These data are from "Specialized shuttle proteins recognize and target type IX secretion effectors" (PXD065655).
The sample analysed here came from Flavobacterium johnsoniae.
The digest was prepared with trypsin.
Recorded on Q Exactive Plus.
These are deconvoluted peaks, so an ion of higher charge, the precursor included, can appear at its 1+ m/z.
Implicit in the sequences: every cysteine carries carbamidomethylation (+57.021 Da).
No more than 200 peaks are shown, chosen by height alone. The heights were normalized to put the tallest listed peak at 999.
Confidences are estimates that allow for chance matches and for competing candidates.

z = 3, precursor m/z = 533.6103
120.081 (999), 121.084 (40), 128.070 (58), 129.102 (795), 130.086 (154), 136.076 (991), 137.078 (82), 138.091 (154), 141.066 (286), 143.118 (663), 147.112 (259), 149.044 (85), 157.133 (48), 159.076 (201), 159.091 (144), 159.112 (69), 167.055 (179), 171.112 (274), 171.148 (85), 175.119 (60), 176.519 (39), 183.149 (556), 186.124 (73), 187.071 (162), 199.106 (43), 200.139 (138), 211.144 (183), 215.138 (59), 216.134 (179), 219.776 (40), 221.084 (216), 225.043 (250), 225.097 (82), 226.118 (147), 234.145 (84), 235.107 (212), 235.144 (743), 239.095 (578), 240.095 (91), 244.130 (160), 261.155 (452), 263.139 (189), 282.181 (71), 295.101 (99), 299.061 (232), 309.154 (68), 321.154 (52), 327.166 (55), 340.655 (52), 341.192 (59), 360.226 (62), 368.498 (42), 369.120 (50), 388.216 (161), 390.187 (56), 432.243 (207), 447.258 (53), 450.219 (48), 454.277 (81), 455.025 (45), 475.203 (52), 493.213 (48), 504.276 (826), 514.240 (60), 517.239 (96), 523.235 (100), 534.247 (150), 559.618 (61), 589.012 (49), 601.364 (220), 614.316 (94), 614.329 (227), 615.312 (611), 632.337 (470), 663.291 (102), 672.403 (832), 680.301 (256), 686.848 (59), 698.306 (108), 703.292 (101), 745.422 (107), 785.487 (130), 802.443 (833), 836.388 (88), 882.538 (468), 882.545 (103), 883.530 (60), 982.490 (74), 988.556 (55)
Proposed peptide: YVGSGFSVGLQGSVNK
Match confidence: 0.99
PTMs: none
Elemental formula: C71H111N19O23
Precursor mass error: -0.6 ppm
Matched intensity: 53%
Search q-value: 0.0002
Measured neutral mass: 1597.809 Da
Residues whose order the peaks leave open: Y1-V2, G3-F6
Ions assigned:
120.08  immonium F
136.08  immonium Y
802.44  y8
504.28  y5
129.10  y1-H2O
235.14  a2
143.12  internal-GL-CO
615.31  y6-NH3
632.34  y6
261.16  y2
171.11  internal-GL
147.11  y1
680.30  b7-H2O
614.33  y6-H2O
235.11  internal-FS
263.14  b2
244.13  y2-NH3
130.09  y1-NH3
698.31  b7
745.42  y7
836.39  b9-H2O
137.08  immonium Y isotope
360.23  y3
988.56  y10
447.26  y4
121.08  immonium F isotope